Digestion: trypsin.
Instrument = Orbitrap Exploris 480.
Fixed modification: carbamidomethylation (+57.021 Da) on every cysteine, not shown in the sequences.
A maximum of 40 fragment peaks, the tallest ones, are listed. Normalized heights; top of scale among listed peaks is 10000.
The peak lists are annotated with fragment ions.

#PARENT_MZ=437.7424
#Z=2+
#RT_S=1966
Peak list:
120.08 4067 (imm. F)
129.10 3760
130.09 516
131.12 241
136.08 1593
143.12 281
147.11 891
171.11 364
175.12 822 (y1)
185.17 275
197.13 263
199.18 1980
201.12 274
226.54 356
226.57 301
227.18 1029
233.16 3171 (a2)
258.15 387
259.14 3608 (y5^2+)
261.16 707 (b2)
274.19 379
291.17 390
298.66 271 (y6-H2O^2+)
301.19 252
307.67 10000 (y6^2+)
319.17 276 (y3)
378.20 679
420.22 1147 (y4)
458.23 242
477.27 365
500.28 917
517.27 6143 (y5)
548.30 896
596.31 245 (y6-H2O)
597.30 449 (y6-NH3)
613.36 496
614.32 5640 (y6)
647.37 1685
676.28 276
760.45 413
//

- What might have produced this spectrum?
  LFPPTSGR - high
Likely interfering peptide: ILVAVSSGK (2+, m/z 437.27): y1 147.11; b2 227.18; y3 291.17; y4 378.20; y5 477.27; y6 548.30; y7 647.37; y8 760.45